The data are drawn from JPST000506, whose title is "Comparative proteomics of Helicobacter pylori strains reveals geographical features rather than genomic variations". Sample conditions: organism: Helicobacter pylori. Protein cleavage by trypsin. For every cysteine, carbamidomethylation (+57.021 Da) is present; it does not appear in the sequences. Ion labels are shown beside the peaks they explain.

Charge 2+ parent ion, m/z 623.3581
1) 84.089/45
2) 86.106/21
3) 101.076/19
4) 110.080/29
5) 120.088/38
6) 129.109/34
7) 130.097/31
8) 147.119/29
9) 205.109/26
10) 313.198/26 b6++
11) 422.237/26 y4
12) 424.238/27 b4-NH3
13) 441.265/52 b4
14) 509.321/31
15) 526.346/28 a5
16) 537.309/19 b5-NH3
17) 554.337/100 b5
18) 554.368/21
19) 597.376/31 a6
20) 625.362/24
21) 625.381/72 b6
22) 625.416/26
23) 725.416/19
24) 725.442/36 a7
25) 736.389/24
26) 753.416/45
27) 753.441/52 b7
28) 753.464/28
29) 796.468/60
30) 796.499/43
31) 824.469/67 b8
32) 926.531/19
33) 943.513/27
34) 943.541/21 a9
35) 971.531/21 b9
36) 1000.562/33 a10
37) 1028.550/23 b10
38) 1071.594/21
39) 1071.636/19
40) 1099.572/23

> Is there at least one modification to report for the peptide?
No, there is none to report.

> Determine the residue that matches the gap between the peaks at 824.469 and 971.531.
Measured gap 147.062 versus residue mass 147.068: a match to phenylalanine (F).

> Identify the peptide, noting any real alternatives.
RVANLAQAFGAK (secure, 99%)

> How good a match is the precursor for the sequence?
The expected m/z is 623.3568, making the error +2.2 ppm.

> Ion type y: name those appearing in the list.
y4.

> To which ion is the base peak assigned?
m/z 554.337 represents b5, namely the first 5 residues (RVANL), charge 1+.

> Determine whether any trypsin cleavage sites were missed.
1 skipped, after R1.